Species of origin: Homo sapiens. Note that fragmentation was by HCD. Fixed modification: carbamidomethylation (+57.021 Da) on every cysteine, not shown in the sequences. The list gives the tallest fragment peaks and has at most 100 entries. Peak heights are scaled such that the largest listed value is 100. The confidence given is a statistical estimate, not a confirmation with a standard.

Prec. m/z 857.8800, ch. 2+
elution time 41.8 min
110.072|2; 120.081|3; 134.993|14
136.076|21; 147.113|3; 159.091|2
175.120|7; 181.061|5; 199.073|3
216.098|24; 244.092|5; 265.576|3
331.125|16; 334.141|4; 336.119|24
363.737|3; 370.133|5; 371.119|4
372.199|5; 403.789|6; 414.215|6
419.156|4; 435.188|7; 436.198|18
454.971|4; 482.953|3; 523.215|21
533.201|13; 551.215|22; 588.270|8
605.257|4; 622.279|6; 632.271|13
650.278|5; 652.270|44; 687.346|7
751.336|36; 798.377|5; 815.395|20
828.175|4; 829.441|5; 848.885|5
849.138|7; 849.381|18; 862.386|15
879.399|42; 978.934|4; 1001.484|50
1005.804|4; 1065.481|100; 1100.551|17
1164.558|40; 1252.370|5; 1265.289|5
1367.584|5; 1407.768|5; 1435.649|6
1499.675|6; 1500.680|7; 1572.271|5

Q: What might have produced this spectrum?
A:
1) SQDGYVWQVTDM[Oxidation]NR, probability 0.99

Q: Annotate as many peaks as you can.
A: imm Y = 136.076 | imm W = 159.091 | y1 = 175.120 | b2-17 = 199.073 | b2 = 216.098 | int QD = 244.092 | b3 = 331.125 | int DGY = 336.119 | b4-18 = 370.133 | b4-17 = 371.119 | y3-64 = 372.199 | int VWQ = 414.215 | int DGYV = 435.188 | y3 = 436.198 | a5 = 523.215 | b5-18 = 533.201 | b5 = 551.215 | b6-18 = 632.271 | b6 = 650.278 | y5 = 652.270 | y6-64 = 687.346 | y6 = 751.336 | precursor-18(2+) = 848.885 | precursor-17(2+) = 849.381 | y7-17 = 862.386 | y7 = 879.399 | y8-64 = 1001.484 | y8 = 1065.481 | y9-64 = 1100.551 | y9 = 1164.558 | y11-17 = 1367.584 | y12 = 1499.675 | y12 isotope = 1500.680

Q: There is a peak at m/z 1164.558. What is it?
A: m/z 1164.558 = y9; the last 9 residues (VWQVTDMNR), charge 1+.

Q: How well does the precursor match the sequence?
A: The theoretical m/z is 857.8781, which gives an error of +2.2 ppm.

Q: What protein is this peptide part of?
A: RNA-binding protein RO60 (RO60, P10155), residues 19 to 32.